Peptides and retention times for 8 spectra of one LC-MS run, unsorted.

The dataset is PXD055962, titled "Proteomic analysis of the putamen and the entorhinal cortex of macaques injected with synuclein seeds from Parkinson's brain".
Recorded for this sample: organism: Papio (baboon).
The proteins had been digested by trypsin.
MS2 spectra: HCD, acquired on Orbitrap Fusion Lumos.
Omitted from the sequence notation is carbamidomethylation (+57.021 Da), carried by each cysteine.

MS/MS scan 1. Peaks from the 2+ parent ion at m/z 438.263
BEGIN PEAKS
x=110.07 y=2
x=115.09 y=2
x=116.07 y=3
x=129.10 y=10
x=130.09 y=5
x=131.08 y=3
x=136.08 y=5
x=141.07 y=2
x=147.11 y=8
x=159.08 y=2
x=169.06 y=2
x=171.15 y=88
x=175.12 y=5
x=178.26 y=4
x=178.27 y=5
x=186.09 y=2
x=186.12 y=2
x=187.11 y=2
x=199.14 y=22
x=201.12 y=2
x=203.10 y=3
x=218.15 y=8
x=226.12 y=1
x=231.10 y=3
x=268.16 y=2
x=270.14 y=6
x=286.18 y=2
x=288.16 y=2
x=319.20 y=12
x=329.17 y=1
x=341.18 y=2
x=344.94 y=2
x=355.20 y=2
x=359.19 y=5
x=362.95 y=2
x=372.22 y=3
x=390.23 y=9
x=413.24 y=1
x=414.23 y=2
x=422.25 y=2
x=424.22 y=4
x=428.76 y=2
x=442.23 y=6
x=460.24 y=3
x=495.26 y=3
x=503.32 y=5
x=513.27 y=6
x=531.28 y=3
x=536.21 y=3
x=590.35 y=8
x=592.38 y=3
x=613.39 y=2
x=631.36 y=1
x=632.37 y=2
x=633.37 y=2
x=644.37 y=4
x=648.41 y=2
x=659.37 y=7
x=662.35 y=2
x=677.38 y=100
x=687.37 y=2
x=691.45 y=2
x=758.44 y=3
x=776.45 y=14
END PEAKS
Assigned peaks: 129.10 is y1-18; 130.09 is y1-17; 147.11 is y1; 171.15 is a2; 187.11 is y4-17^2+; 199.14 is b2; 201.12 is y2-17; 218.15 is y2; 268.16 is b3-18; 270.14 is int(SSL-18); 286.18 is b3; 288.16 is int(SSL); 319.20 is y3; 355.20 is b4-18; 359.19 is int(SSLA); 372.22 is y4-18; 390.23 is y4; 503.32 is y5; 590.35 is y6; 659.37 is y7-18; 677.38 is y7; 758.44 is y8-18; 776.45 is y8
Sequences that fit: {"VVSSLATAK": "99%"}
RT: 23.6 min

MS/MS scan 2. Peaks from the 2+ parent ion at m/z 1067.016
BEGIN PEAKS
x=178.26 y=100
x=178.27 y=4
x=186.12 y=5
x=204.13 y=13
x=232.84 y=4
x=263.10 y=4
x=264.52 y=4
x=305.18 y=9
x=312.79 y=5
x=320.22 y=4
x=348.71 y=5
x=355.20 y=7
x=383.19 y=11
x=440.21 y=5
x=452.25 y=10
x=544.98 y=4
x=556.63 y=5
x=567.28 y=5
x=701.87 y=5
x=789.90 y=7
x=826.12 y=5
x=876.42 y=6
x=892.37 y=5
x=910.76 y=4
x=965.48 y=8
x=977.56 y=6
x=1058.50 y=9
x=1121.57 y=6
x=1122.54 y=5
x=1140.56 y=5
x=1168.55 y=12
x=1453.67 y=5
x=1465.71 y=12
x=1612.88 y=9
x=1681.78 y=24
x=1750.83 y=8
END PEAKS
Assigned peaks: 186.12 is y2-18; 204.13 is y2; 305.18 is y3; 355.20 is a4; 383.19 is b4; 440.21 is b5; 452.25 is y4; 567.28 is y5; 789.90 is y14^2+; 965.48 is y9; 1058.50 is p-17^2+; 1121.57 is y10; 1140.56 is a11; 1168.55 is b11; 1453.67 is b14; 1465.71 is y13; 1681.78 is b16; 1750.83 is y16
Sequences that fit: {"(-17.03)-QATVGDINTERPGMLDFTGK": "99%"}
RT: 65.9 min

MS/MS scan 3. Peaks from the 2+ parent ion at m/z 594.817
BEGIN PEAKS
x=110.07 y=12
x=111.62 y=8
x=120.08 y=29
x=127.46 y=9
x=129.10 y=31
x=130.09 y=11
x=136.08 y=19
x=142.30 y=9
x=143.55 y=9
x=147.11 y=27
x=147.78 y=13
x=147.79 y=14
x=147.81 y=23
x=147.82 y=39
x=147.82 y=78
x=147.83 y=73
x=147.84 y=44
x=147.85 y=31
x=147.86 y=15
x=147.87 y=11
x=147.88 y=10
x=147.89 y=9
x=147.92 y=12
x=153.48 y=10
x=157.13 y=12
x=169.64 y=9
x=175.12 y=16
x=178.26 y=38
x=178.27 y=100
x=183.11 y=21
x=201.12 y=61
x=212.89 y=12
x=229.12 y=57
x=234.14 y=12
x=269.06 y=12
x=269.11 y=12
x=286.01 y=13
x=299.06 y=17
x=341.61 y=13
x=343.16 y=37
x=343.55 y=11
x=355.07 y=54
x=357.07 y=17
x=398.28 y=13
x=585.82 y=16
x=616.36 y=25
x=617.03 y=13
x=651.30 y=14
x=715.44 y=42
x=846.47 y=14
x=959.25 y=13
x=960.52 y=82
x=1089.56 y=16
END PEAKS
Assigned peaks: 129.10 is y1-18; 130.09 is y1-17; 147.11 is y1; 201.12 is a2; 229.12 is b2; 343.16 is b3; 616.36 is y5; 715.44 is y6; 846.47 is y7; 960.52 is y8; 1089.56 is y9
Sequences that fit: {"VENMVDQLLK": "99%"}
RT: 58.0 min

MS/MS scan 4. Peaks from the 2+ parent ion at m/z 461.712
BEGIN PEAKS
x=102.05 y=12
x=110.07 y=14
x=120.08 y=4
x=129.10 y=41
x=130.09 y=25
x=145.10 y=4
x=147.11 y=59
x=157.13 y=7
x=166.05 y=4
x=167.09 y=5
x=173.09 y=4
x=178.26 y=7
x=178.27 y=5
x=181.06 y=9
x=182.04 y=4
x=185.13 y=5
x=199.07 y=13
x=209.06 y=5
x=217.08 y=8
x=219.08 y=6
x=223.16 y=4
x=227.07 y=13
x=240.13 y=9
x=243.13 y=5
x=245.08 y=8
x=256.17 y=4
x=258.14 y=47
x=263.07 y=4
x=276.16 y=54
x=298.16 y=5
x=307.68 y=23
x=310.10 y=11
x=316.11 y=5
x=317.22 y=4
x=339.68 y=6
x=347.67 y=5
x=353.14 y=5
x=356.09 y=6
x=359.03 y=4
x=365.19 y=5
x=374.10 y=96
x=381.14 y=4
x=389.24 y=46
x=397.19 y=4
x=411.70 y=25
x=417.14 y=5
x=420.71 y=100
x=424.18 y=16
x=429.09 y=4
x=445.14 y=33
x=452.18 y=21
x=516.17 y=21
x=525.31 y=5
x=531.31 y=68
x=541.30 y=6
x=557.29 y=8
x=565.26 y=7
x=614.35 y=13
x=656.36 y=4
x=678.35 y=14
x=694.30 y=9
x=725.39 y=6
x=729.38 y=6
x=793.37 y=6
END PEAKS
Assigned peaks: 102.05 is a1; 129.10 is y1-18; 130.09 is y1-17; 147.11 is y1; 157.13 is int(AL-28); 185.13 is int(AL); 217.08 is a2; 219.08 is int(M(+15.99)A); 227.07 is b2-18; 243.13 is int(LE); 245.08 is b2; 256.17 is int(AAL); 258.14 is y2-18; 263.07 is int(DM(+15.99)); 276.16 is y2; 307.68 is y6-64^2+; 339.68 is y6^2+; 365.19 is y7-64^2+; 374.10 is b3-18; 389.24 is y3; 397.19 is y7^2+; 445.14 is b4-18; 516.17 is b5-18; 531.31 is y5; 614.35 is y6-64; 678.35 is y6; 729.38 is y7-64; 793.37 is y7
Sequences that fit: {"EDM(+15.99)AALEK": "99%"}
Probable co-eluting peptide: KLDEAVAEAHLGK (3+, m/z 460.92): 317.22 is y3; 525.31 is y5; 557.29 is b5; 656.36 is b6; 725.39 is y7
RT: 29.3 min

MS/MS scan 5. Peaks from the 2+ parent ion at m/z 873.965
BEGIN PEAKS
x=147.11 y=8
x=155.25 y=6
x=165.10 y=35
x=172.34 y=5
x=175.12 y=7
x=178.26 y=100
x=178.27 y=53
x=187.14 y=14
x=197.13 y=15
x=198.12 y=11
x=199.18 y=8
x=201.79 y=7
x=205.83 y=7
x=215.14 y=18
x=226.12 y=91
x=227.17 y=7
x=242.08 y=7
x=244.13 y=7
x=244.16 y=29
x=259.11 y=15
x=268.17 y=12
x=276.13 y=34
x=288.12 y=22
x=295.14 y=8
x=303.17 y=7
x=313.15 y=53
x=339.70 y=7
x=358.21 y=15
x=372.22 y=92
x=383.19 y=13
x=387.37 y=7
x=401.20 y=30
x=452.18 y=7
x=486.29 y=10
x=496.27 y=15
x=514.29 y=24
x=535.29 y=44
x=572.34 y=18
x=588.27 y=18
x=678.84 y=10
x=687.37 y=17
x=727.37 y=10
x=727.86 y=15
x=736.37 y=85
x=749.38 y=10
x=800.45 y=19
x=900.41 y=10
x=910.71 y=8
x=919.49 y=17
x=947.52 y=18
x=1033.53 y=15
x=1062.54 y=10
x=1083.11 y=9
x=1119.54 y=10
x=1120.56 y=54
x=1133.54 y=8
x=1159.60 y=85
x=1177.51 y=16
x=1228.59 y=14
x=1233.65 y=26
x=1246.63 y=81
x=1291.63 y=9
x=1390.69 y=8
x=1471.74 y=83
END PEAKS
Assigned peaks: 147.11 is y1; 187.14 is a2; 197.13 is b2-18; 215.14 is b2; 268.17 is b3-18; 288.12 is int(TAD); 372.22 is y3; 383.19 is b4-18; 401.20 is b4; 486.29 is a5; 496.27 is b5-18; 514.29 is b5; 535.29 is y4; 749.38 is y6; 919.49 is y8; 1033.53 is y9; 1120.56 is y10; 1233.65 is y11
Sequences that fit: {"ITADLLSNGIDVYPQK": "99%"}
Probable co-eluting peptide: FQPQSPDFLDITNPK (2+, m/z 873.94): 244.16 is y2; 276.13 is b2; 358.21 is y3; 572.34 is y5; 687.37 is y6; 800.45 is y7; 947.52 is y8; 1062.54 is y9; 1159.60 is y10; 1246.63 is y11; 1471.74 is y13
RT: 65.1 min

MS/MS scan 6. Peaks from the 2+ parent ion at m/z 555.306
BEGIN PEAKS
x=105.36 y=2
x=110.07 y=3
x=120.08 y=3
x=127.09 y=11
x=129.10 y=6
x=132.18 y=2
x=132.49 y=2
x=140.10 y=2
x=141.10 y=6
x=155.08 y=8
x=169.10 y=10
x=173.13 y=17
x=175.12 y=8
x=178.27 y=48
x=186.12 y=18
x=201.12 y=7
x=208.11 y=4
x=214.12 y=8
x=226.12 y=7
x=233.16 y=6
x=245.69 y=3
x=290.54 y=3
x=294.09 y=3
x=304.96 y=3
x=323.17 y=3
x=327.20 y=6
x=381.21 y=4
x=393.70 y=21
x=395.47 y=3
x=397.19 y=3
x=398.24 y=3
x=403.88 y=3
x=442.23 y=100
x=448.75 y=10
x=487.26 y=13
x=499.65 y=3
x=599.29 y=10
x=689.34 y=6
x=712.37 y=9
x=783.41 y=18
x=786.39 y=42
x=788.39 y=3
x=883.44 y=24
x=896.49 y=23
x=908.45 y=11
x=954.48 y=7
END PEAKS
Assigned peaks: 110.07 is imm(H); 175.12 is y1; 186.12 is a2; 214.12 is b2; 327.20 is b3; 381.21 is b4-17; 398.24 is b4; 448.75 is y8^2+; 599.29 is y5; 712.37 is y6; 783.41 is y7; 896.49 is y8
Sequences that fit: {"NVLALTHEGR": "99%"}
RT: 30.0 min

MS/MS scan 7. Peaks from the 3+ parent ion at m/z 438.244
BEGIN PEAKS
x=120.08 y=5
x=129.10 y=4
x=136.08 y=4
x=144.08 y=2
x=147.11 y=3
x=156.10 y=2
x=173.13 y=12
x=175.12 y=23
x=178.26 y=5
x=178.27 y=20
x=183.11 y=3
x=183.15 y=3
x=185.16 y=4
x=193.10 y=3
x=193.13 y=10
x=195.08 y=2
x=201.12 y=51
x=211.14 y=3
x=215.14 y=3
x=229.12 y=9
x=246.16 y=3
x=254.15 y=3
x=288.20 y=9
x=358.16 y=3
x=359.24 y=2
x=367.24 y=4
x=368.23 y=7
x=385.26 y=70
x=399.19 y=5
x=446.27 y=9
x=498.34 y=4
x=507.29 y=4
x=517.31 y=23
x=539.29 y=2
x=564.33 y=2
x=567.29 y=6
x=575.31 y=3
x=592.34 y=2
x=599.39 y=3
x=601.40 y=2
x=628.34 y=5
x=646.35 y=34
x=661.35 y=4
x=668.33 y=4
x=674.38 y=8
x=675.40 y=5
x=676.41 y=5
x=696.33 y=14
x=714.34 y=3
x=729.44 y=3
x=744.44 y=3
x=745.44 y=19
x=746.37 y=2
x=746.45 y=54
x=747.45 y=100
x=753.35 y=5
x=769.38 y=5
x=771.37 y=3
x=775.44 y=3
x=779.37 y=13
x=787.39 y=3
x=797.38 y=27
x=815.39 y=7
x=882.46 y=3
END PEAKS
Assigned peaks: 175.12 is y1; 193.13 is y3^2+; 288.20 is y2; 367.24 is y3-18; 368.23 is y3-17; 385.26 is y3; 399.19 is b7-18^2+; 498.34 is y4; 507.29 is y8^2+; 567.29 is b5-18; 592.34 is y10^2+; 599.39 is y5; 696.33 is b6-18; 714.34 is b6; 787.39 is a7; 797.38 is b7-18; 815.39 is b7
Sequences that fit: {"EGIREETIPLR": "99%"}
Probable co-eluting peptide: DLEAIASR (2+, m/z 437.73): 229.12 is b2; 358.16 is b3; 446.27 is y4; 517.31 is y5; 646.35 is y6
RT: 37.1 min

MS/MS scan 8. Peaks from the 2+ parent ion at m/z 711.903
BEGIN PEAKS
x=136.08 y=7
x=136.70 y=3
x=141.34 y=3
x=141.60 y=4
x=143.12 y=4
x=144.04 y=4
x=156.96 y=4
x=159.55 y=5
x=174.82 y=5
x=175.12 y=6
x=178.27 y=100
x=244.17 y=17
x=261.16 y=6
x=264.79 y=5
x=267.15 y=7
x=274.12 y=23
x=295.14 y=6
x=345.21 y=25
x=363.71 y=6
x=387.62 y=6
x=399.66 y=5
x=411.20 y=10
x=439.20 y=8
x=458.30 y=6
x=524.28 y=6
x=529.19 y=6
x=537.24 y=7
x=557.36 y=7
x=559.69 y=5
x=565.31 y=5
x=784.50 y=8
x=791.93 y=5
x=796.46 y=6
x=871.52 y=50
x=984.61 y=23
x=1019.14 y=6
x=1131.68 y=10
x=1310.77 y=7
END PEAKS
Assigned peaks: 244.17 is y2; 261.16 is int(FI); 267.15 is int(FF-28); 274.12 is b3-18; 295.14 is int(FF); 345.21 is y3; 411.20 is a4; 439.20 is b4; 458.30 is y4; 557.36 is y5; 784.50 is y7; 871.52 is y8; 984.61 is y9; 1131.68 is y10
Sequences that fit: {"GSFFISQVVLTPK": "99%"}
RT: 68.9 min